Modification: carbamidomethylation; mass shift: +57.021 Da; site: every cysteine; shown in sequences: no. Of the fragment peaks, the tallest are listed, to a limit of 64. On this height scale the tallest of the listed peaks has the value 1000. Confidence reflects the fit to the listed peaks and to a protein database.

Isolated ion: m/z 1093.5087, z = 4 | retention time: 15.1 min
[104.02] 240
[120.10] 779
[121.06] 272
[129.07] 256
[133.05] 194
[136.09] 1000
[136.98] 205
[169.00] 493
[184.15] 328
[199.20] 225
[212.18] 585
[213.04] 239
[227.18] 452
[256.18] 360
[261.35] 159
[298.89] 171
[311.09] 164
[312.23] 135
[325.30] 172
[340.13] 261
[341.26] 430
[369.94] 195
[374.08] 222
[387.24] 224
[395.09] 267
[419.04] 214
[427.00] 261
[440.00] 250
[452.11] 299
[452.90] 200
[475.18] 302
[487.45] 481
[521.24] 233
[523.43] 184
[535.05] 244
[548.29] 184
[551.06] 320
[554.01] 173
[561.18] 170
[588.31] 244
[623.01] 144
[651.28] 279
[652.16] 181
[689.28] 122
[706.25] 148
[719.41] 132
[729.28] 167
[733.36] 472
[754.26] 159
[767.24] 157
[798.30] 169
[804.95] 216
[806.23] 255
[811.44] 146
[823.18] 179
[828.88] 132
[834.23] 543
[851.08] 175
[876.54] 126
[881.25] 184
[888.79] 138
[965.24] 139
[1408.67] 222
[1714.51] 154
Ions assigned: 419.04 (y_4); 548.29 (y_5); 823.18 (y_7); 199.20 (b_2); 475.18 (b_4); 588.31 (b_5); 834.23 (b_7); 129.07 (y_1-18); 754.26 (y_13^2 or b_12^2); 104.02 (immonium M); 120.10 (immonium F); 136.09 (immonium Y)
Peptide: TPM[Oxidation]EIFVCAYFMPASPNPELPDVKLPMNKDVCDEGNTK, likely / TPMEIFVCAYFM[Oxidation]PASPNPELPDVKLPMNKDVCDEGNTK, long shot
Localization is not certain.

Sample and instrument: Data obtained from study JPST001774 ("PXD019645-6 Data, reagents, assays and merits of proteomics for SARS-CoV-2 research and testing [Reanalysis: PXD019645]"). Digestion of the proteins employed trypsin. MS/MS acquired on Orbitrap Fusion Lumos. Fragments were measured at unit resolution, so match them within 0.5 m/z.